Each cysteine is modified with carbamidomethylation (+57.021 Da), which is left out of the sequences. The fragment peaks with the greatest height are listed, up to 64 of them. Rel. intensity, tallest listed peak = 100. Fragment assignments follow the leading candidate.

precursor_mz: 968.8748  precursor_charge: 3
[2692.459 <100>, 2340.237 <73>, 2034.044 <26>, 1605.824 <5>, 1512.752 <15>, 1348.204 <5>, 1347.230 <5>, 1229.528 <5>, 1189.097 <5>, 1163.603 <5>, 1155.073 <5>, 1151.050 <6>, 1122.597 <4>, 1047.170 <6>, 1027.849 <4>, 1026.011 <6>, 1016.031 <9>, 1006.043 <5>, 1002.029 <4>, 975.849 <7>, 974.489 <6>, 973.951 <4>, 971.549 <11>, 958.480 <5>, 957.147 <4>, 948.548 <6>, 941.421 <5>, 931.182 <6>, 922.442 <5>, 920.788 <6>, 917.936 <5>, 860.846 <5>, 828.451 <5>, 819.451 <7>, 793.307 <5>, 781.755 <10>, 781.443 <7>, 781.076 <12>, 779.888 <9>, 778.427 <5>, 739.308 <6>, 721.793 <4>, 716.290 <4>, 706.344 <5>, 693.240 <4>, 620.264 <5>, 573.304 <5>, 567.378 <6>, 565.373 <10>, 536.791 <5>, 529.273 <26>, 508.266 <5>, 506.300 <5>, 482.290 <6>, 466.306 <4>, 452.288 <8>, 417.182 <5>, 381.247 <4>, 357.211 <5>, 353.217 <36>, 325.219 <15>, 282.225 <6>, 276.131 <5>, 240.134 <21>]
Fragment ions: 1605.82 is y(14) | 2340.24 is y(21) | 2692.46 is y(25) | 931.18 is y(26)+++ | 381.25 is b(4) | 452.29 is b(5) | 565.37 is b(6) | 240.13 is int PAA | 353.22 is int PAAL | 357.21 is int EVK
Possible peptides: {"IVPAALPPLAEVKPQLTAVWFGQEMAK": 0.60}
Precursor neutral mass: 2903.603 Da

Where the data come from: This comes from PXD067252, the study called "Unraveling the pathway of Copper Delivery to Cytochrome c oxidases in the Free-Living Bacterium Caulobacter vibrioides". Organism of origin: Caulobacter vibrioides NA1000. Cleavage enzyme: trypsin. MS/MS acquired on timsTOF Pro.